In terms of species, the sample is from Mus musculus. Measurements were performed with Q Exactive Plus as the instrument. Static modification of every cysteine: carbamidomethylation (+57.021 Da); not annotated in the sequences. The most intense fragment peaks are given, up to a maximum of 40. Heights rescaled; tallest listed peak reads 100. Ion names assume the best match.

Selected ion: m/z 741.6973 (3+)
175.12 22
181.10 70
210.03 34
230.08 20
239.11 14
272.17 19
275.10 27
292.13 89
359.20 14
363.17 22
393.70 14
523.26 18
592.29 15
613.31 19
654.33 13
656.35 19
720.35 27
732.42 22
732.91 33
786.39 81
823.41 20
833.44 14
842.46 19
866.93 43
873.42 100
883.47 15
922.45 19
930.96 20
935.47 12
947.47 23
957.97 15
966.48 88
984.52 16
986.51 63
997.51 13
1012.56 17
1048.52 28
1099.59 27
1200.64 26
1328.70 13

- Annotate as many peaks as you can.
    175.12 y1
  272.17 y2
  275.10 b2-NH3
  292.13 b2
  363.17 b3
  393.70 y6++
  656.35 y11-NH3++
  786.39 y6
  823.41 y14++
  866.93 y15++
  873.42 y7
  922.45 y16-NH3++
  930.96 y16++
  957.97 y17-NH3++
  966.48 y17++
  986.51 y8
  1099.59 y9
  1200.64 y10
  1328.70 y11

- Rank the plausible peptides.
  YQAQSSTEQTLLSPCEKPR (prob. 99%)